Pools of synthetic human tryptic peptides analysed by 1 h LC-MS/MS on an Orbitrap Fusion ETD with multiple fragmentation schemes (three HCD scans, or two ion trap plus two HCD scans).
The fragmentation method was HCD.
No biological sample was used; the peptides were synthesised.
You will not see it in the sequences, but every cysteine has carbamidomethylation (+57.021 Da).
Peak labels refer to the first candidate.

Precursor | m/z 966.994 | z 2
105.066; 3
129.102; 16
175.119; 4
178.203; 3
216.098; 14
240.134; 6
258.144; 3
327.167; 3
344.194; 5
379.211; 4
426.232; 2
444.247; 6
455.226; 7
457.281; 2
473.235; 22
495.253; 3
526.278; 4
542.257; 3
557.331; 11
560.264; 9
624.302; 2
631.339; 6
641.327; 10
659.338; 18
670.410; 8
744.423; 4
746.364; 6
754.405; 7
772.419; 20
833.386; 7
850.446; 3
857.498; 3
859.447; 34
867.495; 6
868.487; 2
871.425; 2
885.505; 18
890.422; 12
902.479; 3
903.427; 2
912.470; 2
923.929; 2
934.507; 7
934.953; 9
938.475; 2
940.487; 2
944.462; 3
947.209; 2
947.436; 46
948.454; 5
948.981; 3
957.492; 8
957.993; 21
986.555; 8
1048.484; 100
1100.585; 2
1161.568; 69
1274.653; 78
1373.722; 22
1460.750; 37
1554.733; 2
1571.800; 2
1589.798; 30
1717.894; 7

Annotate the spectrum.
1048.48: y10, 1274.65: y12, 1161.57: y11, 947.44: y9, 1460.75: y14, 859.45: y16++, 1589.80: y15, 473.24: b4, 1373.72: y13, 957.99: precursor-H2O++, 772.42: b7, 659.34: b6, 885.51: b8, 216.10: b2, 890.42: y8, 641.33: b6-H2O, 560.26: b5, 986.56: b9, 754.41: b7-H2O, 1717.89: y16, 833.39: y7, 455.23: b4-H2O, 867.50: b8-H2O, 444.25: KESV internal, 240.13: KE-H2O internal, 631.34: a6, 746.36: y6, 344.19: b3, 526.28: y4, 175.12: y1, 744.42: a7, 379.21: y3, 258.14: KE internal, 542.26: b5-H2O, 327.17: b3-NH3, 850.45: y16-H2O++, 1571.80: y15-H2O, 868.49: b8-NH3, 871.43: b17-NH3++, 1100.59: b11

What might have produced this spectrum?
SQKESVLITGGSGYFGFR
Confidence: firm, 99%

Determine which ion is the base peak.
You are looking at y10 at m/z 1048.484, which corresponds to the last 10 residues (TGGSGYFGFR), charge 1+.